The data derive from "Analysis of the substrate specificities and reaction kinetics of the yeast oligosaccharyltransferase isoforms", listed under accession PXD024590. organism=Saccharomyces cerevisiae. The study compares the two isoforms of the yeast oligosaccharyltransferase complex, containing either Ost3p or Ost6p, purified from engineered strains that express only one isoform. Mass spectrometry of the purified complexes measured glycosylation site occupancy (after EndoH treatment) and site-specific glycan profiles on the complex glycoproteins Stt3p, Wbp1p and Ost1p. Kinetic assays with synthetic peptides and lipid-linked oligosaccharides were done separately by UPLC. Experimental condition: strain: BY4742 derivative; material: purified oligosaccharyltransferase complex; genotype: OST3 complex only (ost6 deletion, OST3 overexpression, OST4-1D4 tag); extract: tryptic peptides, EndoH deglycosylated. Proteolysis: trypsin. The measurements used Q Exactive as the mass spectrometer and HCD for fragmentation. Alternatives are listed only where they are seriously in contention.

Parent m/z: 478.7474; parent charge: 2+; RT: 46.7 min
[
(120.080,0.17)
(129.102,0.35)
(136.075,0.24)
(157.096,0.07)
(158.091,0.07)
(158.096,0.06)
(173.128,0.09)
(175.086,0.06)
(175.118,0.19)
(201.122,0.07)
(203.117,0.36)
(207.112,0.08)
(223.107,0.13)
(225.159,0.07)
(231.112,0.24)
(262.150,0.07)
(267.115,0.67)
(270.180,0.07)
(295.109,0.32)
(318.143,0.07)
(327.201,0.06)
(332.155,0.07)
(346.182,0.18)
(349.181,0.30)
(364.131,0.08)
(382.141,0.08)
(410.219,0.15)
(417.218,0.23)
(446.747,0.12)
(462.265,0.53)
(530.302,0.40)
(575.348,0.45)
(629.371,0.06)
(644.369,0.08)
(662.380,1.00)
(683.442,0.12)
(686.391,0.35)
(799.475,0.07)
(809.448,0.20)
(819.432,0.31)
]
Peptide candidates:
1. M[+15.9949]FSIISSR	99%
Modified residues: oxidation on M1
Formula: C41H69N11O13S
Bond coverage: 7 of 7
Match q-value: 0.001
Protein: Dolichyl-diphosphooligosaccharide--protein glycosyltransferase subunit 3 (OST3, P48439)
Precursor neutral mass: 955.480 Da
Specificity: one end was not made by the enzyme
Order not shown by the fragments: none
Annotated peaks: 662.380 is y_6, 267.115 is a_2, 462.265 is y_4, 575.348 is y_5, 295.109 is b_2, 349.181 is y_3, 231.112 is b_2-CH4SO, 809.448 is y_7, 175.118 is y_1, 120.080 is Imm-F, 446.747 is precursor-CH4SO²⁺, 173.128 is int. SI-CO, 644.369 is y_6-H2O, 364.131 is b_3-H2O, 382.141 is b_3, 318.143 is b_3-CH4SO, 332.155 is y_3-NH3, 201.122 is int. SI, 158.091 is y_1-NH3, 262.150 is y_2